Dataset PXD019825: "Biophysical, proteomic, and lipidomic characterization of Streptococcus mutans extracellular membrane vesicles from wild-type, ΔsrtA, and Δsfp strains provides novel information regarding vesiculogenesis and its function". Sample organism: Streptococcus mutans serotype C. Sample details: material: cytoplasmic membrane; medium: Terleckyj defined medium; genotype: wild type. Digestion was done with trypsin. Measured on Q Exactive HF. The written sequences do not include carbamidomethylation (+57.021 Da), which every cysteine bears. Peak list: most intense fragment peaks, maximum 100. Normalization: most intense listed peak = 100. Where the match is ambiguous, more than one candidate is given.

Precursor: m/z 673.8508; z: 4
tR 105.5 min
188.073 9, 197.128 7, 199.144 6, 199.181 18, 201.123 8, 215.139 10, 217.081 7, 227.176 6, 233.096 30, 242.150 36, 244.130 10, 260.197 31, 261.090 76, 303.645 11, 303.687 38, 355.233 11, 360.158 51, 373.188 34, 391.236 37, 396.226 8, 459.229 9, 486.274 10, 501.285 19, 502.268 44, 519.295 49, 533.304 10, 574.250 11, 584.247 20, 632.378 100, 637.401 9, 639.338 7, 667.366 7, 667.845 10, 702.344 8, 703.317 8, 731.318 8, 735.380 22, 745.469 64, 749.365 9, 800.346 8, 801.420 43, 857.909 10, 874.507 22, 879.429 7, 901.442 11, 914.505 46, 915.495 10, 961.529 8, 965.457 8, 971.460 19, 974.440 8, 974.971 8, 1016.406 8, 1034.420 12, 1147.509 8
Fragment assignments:
mz,ion
260.197,y(2)
391.236,y(3)
519.295,y(4)
632.378,y(5)
745.469,y(6)
874.507,y(7)
961.529,y(8)
261.090,b(2)
360.158,b(3)
459.229,b(4)
574.250,b(5)
702.344,b(6)
801.420,b(7)
914.505,b(8)
639.338,b(11)(2+)
667.845,b(12)(2+)
749.365,b(13)(2+)
501.285,y(4)-18
502.268,y(4)-17
857.909,b(15)-17(2+)
901.442,b(16)-17(2+)
965.457,b(17)-18(2+)
233.096,a(2)
199.144,internal VV
199.181,internal II-28
217.081,internal SE
227.176,internal II
242.150,internal IQ
244.130,internal DK
355.233,internal IIQ
373.188,internal IQM
486.274,internal IIQM
584.247,internal PEHGY
731.318,internal PEHGYF
Call: MEVVDKVIPEHGYFSSEIIQMLK (near certain, 99%)
Modified residues: none | Chemical formula: C122H194N28O36S2 | Intensity explained: 79% | Protein: Acetyl-coenzyme A carboxylase carboxyl transferase subunit alpha (accA, A0AAX1K2C5) | Residues: 205-227 | Species: Streptococcus mutans | Neutral mass: 2691.374 Da